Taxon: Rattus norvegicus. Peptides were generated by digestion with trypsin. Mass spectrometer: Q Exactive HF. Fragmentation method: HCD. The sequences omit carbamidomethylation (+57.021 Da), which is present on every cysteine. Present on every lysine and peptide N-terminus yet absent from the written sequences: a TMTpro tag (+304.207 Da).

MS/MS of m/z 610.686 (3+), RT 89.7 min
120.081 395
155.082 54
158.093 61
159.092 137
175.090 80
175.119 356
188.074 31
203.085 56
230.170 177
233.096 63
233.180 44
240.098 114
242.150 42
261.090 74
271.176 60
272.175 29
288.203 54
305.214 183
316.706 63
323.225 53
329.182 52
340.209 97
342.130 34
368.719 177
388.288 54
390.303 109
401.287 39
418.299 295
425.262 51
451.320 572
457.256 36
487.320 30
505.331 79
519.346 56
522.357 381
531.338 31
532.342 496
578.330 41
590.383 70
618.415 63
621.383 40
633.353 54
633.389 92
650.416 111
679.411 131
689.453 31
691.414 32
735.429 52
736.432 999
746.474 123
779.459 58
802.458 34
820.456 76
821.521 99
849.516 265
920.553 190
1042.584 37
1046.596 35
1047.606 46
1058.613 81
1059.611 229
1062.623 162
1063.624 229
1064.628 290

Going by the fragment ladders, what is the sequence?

The precursor's neutral mass is 1829.036 Da, given m/z 610.686 and charge 3+.

y-ion ladder, read starting at the C-terminus, from H2O plus a proton (19.018):
y1 451.320: +432.302 = K(+304.21)
y2 522.357: +71.037 = A
y3 650.416: +128.059 = Q
y4 779.459: +129.043 = E
From the last y ion to the whole peptide (MH+): 1050.58 = a gap of unknown composition

b ladder, read from the N-terminal end, beginning with a proton (1.007):
b1 418.299: +417.292 = L/I with the terminal +304.21
b2 532.342: +114.043 = N
b3 679.411: +147.069 = F
b4 736.432: +57.021 = G
b5 849.516: +113.084 = L/I
b6 920.553: +71.037 = A

Joining the ladders at b 920.553 and y 779.459: 131.04 = M

The match is the peptide LNFGLAMEQAK. Its calculated mass is 1829.037 Da. Caveat: nothing in these steps tells L from I.

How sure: 99%
Marked peaks:
- y1, 451.320
- y2, 522.357
- y3, 650.416
- y4, 779.459
- b1, 418.299
- b2, 532.342
- b3, 679.411
- b4, 736.432
- b5, 849.516
- b6, 920.553
- y2-NH3, 505.331
- y3-NH3, 633.389
- a1, 390.303
- a5, 821.521
- int(AM-CO), 175.090
- int(AM), 203.085
- int(ME-CO), 233.096
- int(GLA), 242.150
- int(ME), 261.090
- F immonium, 120.081
- whole tag, 305.214